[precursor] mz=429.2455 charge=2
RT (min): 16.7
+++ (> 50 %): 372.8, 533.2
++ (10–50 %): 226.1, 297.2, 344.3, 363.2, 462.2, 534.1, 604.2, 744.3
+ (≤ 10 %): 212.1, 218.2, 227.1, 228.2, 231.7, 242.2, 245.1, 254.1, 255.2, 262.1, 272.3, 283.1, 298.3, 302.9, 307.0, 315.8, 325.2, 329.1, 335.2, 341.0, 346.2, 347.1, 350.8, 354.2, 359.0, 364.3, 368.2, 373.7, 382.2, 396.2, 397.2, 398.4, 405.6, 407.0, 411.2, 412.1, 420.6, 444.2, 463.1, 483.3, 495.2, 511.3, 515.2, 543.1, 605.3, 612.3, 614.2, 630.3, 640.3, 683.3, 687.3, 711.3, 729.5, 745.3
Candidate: LGT[Dehydrated]AAVTSR (0.90)
Modified residues: dehydration on T3
Formula: C36H64N12O12
Calculated monoisotopic mass: 856.4767 Da
Precursor error: -0.3 ppm
Share of listed intensity explained: 75%
From protein: Serine hydroxymethyltransferase (glyA, P39148)
Location: 358-366
Observed mass: 856.476 Da
Labelled peaks: a(3) = 226.1, y(2)-NH3 = 245.1, b(3) = 254.1, y(2) = 262.1, b(4) = 325.2, y(7)^2+ = 344.3, y(3)-NH3 = 346.2, y(3) = 363.2, y(3) M+1 = 364.3, a(5) = 368.2, y(8)^2+ = 372.8, b(5) = 396.2, b(5) M+1 = 397.2, y(4) = 462.2, y(4) M+1 = 463.1, y(5) = 533.2, y(5) M+1 = 534.1, y(6) = 604.2, y(6) M+1 = 605.3, b(8) = 683.3, y(8) = 744.3, y(8) M+1 = 745.3

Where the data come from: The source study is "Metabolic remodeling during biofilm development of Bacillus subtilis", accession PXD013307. The biological material was derived from Bacillus subtilis subsp. subtilis NCIB 3610 = ATCC 6051 = DSM 10. Recorded for this sample: strain: NCIB 3610; material: pellicle biofilm cells; time: 32 h. Digestion enzyme: trypsin. Ion dissociation was performed by HCD. Expect fragment mass errors of up to 0.5 m/z.